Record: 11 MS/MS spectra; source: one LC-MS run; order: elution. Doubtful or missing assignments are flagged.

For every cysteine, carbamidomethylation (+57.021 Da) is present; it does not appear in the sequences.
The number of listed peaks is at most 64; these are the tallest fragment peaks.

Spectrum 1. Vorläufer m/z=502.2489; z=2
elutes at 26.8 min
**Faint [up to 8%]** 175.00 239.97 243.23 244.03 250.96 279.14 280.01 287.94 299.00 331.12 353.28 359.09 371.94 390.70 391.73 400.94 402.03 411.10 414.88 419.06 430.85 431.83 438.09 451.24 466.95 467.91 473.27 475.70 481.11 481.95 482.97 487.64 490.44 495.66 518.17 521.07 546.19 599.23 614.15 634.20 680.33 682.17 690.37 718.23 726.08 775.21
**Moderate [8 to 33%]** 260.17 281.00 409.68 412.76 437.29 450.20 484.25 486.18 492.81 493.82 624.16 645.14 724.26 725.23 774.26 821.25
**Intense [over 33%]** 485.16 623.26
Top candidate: unidentified

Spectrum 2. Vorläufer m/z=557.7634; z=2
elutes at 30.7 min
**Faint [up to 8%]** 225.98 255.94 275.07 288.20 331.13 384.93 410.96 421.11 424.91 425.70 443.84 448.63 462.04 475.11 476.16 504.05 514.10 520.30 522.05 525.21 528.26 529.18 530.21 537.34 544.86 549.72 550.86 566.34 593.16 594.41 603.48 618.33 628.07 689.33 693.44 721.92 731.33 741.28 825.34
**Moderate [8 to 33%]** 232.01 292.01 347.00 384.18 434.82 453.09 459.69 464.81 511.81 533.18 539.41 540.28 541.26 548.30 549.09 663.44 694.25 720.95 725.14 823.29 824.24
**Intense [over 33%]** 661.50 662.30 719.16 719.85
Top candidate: YQETMSSIR (prob. 0.75); alternatively YQETM[Oxidation]SAIR (prob. 0.10)
Fragment assignments (first sequence):
| m/z | ion |
|---|---|
| 275.07 | b2-NH3+ |
| 288.20 | y2+ |
| 292.01 | b2+ |
| 421.11 | b3+ |
| 504.05 | b4-H2O+ |
| 522.05 | b4+ |
| 593.16 | y5+ |
| 694.25 | y6+ |
| 823.29 | y7+ |
| 824.24 | y7+ isotope |

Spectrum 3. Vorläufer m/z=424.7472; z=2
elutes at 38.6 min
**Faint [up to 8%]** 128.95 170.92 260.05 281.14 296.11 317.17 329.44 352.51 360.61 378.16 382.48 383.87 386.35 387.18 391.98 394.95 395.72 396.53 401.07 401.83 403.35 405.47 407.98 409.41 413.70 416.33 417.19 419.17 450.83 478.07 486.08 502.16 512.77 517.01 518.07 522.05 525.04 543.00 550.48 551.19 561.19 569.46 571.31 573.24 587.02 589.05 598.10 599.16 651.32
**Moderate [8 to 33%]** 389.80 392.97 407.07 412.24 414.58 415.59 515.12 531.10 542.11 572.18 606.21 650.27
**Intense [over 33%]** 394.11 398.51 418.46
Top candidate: none found

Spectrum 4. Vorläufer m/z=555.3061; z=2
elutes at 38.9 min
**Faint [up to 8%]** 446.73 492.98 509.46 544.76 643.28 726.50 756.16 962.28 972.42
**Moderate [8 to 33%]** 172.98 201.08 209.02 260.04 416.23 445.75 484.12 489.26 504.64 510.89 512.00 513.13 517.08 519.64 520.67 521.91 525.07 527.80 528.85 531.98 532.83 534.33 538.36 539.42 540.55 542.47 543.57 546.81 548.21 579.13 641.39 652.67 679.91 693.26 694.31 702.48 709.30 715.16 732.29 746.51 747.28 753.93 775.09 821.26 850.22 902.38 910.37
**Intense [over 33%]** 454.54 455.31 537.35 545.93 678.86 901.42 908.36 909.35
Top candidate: SLSQNYGVLK isolated at M+1 (prob. 0.90)
Fragment assignments:
| m/z | ion |
|---|---|
| 172.98 | a2+ |
| 201.08 | b2+ |
| 260.04 | y2+ or a3+ |
| 416.23 | y4+ or b4+ |
| 454.54 | y8++ |
| 513.13 | b5-NH3+ |
| 545.93 | parent-H2O++ |
| 579.13 | y5+ |
| 693.26 | y6+ or b6+ |
| 732.29 | b7-H2O+ |
| 821.26 | y7+ |
| 908.36 | y8+ |
| 962.28 | b9+ |

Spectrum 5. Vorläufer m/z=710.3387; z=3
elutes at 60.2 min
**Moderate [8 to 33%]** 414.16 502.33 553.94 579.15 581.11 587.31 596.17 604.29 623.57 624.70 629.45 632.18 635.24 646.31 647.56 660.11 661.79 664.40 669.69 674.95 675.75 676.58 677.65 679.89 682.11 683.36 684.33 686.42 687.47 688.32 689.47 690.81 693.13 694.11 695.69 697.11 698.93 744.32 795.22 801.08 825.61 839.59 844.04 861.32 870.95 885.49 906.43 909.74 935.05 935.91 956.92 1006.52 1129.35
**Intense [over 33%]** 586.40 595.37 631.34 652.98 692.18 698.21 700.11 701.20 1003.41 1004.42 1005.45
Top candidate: EMFAQDHPEVNSLEEVVR (prob. 0.45)
Fragment assignments:
| m/z | ion |
|---|---|
| 502.33 | y4+ |
| 631.34 | y5+ |
| 632.18 | y5+ isotope |
| 744.32 | y6+ |
| 935.05 | y16++ |

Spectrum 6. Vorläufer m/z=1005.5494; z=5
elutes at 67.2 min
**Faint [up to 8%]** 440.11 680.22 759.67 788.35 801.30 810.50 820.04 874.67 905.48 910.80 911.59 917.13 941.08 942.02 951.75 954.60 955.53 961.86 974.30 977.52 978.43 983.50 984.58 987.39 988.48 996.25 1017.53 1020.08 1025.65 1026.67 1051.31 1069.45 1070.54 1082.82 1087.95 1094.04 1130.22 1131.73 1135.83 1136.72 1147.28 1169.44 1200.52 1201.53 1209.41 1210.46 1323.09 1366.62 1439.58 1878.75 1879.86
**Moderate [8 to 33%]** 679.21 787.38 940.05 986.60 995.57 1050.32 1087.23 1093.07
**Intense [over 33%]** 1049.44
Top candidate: no confident match

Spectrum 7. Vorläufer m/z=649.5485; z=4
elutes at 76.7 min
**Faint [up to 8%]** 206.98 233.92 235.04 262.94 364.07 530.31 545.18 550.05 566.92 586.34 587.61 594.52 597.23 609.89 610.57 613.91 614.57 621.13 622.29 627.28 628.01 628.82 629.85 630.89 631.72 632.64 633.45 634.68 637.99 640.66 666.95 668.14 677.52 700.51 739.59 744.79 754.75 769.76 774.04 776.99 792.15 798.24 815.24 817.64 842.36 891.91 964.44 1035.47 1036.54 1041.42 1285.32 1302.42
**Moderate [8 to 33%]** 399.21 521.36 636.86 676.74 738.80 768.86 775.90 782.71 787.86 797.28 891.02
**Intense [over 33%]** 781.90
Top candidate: AYEDAAEEFHPYIPFFATFDSK (prob. 0.99)
Fragment assignments:
| m/z | ion |
|---|---|
| 206.98 | a2+ |
| 235.04 | b2+ |
| 364.07 | b3+ |
| 521.36 | y9-H2O++ |
| 550.05 | b5+ |
| 597.23 | y5+ |
| 621.13 | b6+ |
| 630.89 | b11++ |
| 676.74 | y17-H2O+++ |
| 738.80 | y19-H2O+++ |
| 768.86 | b13++ |
| 781.90 | y20-H2O+++ |
| 787.86 | y20+++ |
| 797.28 | y7-H2O+ |
| 798.24 | y7-H2O+ isotope |
| 815.24 | y7+ |
| 891.02 | b15++ |
| 964.44 | b16++ |

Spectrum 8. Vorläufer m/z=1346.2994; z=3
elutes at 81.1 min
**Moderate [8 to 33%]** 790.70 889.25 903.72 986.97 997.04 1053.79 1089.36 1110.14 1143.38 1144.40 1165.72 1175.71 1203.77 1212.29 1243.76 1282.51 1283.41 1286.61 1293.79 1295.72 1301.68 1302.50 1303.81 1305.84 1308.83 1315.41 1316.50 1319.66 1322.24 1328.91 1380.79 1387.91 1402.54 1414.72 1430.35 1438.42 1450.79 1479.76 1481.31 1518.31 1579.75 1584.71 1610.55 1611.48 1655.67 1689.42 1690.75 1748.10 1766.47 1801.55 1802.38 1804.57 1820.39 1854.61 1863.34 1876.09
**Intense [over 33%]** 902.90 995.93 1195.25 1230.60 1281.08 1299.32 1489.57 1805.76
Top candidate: [Gln->pyro-Glu]-QAIDDDCNQTGQM[Oxidation]TAGLLDWPQGTFASQVTLEGDKVK (prob. 0.90)
Fragment assignments:
| m/z | ion |
|---|---|
| 790.70 | y15++ |
| 902.90 | y17++ |
| 995.93 | y18++ |
| 1053.79 | y19++ |
| 1110.14 | y20++ |
| 1165.72 | b21++ |
| 1195.25 | y22++ |
| 1203.77 | y11+ |
| 1230.60 | y23++ |
| 1281.08 | y24++ |
| 1308.83 | b24++ |
| 1579.75 | y15+ |

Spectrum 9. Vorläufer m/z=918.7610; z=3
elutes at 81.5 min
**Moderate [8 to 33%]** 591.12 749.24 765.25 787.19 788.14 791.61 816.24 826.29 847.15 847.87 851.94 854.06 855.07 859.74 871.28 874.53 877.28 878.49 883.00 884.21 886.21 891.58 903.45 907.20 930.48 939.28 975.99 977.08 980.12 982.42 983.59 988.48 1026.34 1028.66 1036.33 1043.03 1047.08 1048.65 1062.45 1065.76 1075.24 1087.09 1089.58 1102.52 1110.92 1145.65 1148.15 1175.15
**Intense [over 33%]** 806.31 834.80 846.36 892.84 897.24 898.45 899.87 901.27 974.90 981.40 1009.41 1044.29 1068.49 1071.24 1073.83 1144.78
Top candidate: SFPNPFPDYEAAASAAGLAAGSAEETGR (prob. 0.60)
Fragment assignments:
| m/z | ion |
|---|---|
| 591.12 | y5+ |
| 749.24 | y7+ |
| 806.31 | y8+ |
| 877.28 | y9+ |
| 930.48 | y10-H2O+ or b19-H2O++ |
| 974.90 | b20++ |
| 1047.08 | b22++ |

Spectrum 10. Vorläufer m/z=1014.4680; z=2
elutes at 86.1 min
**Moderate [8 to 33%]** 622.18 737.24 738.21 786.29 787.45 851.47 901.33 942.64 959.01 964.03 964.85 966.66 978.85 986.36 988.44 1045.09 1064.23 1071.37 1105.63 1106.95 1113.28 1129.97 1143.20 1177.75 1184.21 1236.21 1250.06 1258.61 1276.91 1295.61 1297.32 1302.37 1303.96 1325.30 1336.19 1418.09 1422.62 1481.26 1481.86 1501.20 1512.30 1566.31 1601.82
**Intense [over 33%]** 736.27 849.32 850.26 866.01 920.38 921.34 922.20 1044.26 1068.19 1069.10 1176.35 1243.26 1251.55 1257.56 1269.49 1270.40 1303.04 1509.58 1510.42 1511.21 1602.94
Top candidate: unknown

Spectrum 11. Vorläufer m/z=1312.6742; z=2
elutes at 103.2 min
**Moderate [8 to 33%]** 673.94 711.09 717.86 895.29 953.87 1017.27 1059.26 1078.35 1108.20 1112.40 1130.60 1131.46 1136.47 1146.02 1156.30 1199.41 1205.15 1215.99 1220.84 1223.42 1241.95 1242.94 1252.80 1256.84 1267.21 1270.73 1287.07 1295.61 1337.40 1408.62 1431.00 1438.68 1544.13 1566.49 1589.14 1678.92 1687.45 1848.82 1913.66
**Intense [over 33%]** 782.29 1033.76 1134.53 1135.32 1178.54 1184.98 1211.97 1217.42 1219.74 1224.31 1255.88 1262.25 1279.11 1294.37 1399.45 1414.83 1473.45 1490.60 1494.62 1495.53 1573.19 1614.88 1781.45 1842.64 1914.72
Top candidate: FGEGLLEAELASLCPAAIAPYYLR (prob. 0.90)
Fragment assignments:
| m/z | ion |
|---|---|
| 782.29 | y6+ |
| 895.29 | y7+ |
| 1059.26 | b10+ |
| 1112.40 | b11-H2O+ |
| 1130.60 | b11+ |
| 1134.53 | y10+ |
| 1146.02 | y21++ |
| 1199.41 | b12-H2O+ |
| 1217.42 | b12+ |
| 1294.37 | y11+ |
| 1490.60 | b14+ |
| 1494.62 | y13+ |
| 1495.53 | y13+ isotope |
| 1678.92 | y15+ |
| 1842.64 | b18+ |

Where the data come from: The peptides come from proteins digested with trypsin. Fragmentation mode: CID. Fragments were measured at unit resolution, so match them within 0.5 m/z.